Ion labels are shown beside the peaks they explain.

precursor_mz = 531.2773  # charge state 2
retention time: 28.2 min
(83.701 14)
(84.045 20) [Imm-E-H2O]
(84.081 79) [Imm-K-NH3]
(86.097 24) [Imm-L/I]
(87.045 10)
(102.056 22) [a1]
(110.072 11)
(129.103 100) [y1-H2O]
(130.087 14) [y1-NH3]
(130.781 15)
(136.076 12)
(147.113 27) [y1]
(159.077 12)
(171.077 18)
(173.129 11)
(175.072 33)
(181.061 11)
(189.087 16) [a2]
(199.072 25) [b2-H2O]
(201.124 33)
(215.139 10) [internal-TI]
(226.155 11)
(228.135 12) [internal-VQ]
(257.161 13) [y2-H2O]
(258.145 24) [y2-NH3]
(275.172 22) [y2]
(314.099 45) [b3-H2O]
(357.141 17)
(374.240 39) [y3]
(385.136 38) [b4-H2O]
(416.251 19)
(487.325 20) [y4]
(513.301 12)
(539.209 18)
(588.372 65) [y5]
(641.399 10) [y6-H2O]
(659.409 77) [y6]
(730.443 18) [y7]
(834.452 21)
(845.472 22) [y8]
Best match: ESDAATIVQK [near certain]
PTMs: none
Formula: C44H76N12O18
Error: -0.0 ppm
Matched intensity: 73%
Cleavages seen: 8 of 9
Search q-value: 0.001
From protein: E3 ubiquitin-protein ligase UBR4 (UBR4, Q5T4S7)
Organism: Homo sapiens
Stretches of unproven order: E1-S2

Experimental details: The sample material stems from Homo sapiens. The sample: material: leukemic blasts; clinical group: acute myeloid leukemia; extract: MHC class I peptides. The peptides were not produced by a protease digestion step. Acquisition was done on Q Exactive HF.